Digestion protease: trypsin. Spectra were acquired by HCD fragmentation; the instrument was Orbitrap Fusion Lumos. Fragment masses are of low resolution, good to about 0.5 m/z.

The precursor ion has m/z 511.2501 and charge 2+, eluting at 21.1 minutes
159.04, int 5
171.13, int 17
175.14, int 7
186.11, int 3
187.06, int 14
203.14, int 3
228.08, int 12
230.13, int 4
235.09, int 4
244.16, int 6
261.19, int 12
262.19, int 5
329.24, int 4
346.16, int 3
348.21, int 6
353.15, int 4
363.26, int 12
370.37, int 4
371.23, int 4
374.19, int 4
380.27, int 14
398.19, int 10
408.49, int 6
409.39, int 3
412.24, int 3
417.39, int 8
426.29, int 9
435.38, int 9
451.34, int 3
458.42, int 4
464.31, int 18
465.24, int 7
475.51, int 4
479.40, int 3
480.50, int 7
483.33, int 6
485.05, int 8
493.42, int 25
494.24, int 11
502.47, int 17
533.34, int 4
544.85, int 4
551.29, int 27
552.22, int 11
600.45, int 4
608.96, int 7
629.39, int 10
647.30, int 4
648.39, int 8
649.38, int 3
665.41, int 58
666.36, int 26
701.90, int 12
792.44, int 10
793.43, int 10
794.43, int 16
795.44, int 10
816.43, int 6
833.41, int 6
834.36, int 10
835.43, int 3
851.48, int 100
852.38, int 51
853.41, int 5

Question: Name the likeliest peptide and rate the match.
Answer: GLGENSTTSR 99%

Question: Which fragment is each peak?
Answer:
175.14 → y1
262.19 → y2
363.26 → y3
464.31 → y4
551.29 → y5
665.41 → y6
794.43 → y7
851.48 → y8
426.29 → y8 2+
171.13 → b2
228.08 → b3
244.16 → y2-H2O
346.16 → y3-NH3
533.34 → y5-H2O
647.30 → y6-H2O
648.39 → y6-NH3
833.41 → y8-H2O
329.24 → a4
502.47 → p-H2O 2+
465.24 → y4 M+1
552.22 → y5 M+1
649.38 → y6-NH3 M+1
666.36 → y6 M+1
795.44 → y7 M+1
852.38 → y8 M+1

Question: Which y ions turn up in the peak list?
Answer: y1, y2, y3, y4, y5, y6, y7 and y8.